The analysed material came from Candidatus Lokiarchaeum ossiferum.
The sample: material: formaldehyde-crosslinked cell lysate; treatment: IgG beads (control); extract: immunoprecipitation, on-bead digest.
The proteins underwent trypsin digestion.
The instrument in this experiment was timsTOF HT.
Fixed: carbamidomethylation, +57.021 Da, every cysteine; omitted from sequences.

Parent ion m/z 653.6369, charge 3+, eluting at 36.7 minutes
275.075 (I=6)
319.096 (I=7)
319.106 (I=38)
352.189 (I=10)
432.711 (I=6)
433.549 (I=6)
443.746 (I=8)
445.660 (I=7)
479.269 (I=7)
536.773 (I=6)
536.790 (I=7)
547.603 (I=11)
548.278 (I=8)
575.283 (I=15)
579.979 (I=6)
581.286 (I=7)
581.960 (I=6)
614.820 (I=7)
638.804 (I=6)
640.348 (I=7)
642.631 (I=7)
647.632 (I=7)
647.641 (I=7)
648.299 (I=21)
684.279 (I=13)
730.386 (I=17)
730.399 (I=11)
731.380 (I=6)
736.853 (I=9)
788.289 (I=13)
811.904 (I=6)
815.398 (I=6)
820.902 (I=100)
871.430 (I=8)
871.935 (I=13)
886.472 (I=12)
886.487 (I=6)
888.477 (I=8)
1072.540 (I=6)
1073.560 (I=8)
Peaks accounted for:
m/z 820.902: y16^2
m/z 319.106: b3
m/z 730.386: y6
m/z 788.289: b8
m/z 871.935: y17^2+i
m/z 547.603: y16^3
m/z 736.853: y14^2
m/z 871.430: y17^2
m/z 443.746: y8^2
m/z 479.269: y9^2
m/z 614.820: y12^2
m/z 647.632: precursor-H2O^3
m/z 581.286: y17^3
m/z 1072.540: y10
m/z 536.773: y10^2
m/z 886.487: y8
m/z 811.904: y16-H2O^2
Proposed peptides:
* CGTPADEGVDAGVTHLTMK, 99%
Mods: only the fixed ones
Calculated monoisotopic mass: 1957.8874 Da
Share of listed intensity explained: 58%
Backbone bonds with an ion: 9 of 18
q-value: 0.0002
Taxon: Candidatus Lokiarchaeum
Order not fixed by the main ion series: C1-G2, P4-A5, D6-E7, G12-V13, T14-K19